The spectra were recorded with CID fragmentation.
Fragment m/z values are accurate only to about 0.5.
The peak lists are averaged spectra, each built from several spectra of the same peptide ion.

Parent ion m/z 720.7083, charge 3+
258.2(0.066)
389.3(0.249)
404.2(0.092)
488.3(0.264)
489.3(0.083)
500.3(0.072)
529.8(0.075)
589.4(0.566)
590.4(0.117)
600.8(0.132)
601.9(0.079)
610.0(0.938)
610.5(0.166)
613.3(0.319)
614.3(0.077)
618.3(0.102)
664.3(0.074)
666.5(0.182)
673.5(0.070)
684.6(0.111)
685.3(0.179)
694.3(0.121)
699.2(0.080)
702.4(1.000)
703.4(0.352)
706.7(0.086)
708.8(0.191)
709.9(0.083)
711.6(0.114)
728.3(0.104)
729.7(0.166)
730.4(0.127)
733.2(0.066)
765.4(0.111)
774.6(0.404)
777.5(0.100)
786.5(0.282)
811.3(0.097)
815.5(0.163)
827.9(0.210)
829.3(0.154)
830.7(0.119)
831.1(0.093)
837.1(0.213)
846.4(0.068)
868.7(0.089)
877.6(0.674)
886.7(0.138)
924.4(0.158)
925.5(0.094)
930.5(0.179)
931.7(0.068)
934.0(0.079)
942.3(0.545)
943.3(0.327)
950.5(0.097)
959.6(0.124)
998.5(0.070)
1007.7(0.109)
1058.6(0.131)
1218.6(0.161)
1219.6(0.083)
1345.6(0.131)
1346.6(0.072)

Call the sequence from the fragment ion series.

The precursor ion (m/z 720.7083, charge 3+) has a neutral mass of 2159.103 Da.

Beginning at water plus a proton (19.018), read the y ions from the C-terminus:
y? 389.3: +370.3 = residues not identified by this step
y? 488.3: +99.0 = V
y? 589.4: +101.1 = T
y? 702.4: +113.0 = L/I
y? 815.5: +113.1 = L/I
y? 930.5: +115.0 = D
y? 1058.6: +128.1 = K/Q
y? 1218.6: +160.0 = a gap that may be C + G (this step gives no order)
Interval from the last y ion to the full peptide (MH+): 941.5 = residues not identified by this step

We read the b series from the N-terminus, starting from a proton (1.007):
b? 500.3: +499.3 = residues not identified by this step
b? 613.3: +113.0 = L/I
b? 728.3: +115.0 = D
b? 829.3: +101.0 = T
b? 942.3: +113.0 = L/I
b? 1345.6: +403.3 = residues not identified by this step

That gives [gap 499.3]LDTL[gap 160.0](K/Q)DLLTV[gap 370.3]; these steps do not settle the rest. Each L may be isoleucine.

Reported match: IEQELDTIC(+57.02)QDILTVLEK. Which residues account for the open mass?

The gap of 499.3 is IEQE, calculated 499.228.
The gap of 160.0 is C(+57.02), calculated 160.031.
The gap of 370.3 is LEK, calculated 370.222.
Whole peptide: calculated 2159.103 Da, measured 2159.103.

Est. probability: 0.99
Identified fragments:
258.2 → y(2)-H2O
389.3 → y(3)
488.3 → y(4)
489.3 → y(4)+i
500.3 → b(4)
529.8 → y(9)^2
589.4 → y(5)
590.4 → y(5)+i
600.8 → y(10)-H2O^2
610.0 → y(10)^2
613.3 → b(5)
614.3 → b(5)+i
664.3 → b(11)-H2O^2
666.5 → y(11)^2
673.5 → b(11)^2
702.4 → y(6)
703.4 → y(6)+i
728.3 → b(6)
729.7 → b(12)^2
765.4 → y(13)-H2O^2
774.6 → y(13)^2
777.5 → b(13)-H2O^2
786.5 → b(13)^2
811.3 → b(7)-H2O
815.5 → y(7)
827.9 → b(14)-H2O^2
829.3 → b(7)
831.1 → y(14)^2
837.1 → b(14)^2
877.6 → b(15)-H2O^2
886.7 → b(15)^2 or y(15)-H2O^2
924.4 → b(8)-H2O
925.5 → b(8)-H2O+i
930.5 → y(8)
934.0 → b(16)-H2O^2
942.3 → b(8)
943.3 → b(8)+i
950.5 → y(16)-H2O^2
959.6 → y(16)^2
998.5 → b(17)-H2O^2
1007.7 → b(17)^2
1058.6 → y(9)
1218.6 → y(10)
1219.6 → y(10)+i
1345.6 → b(11)
1346.6 → b(11)+i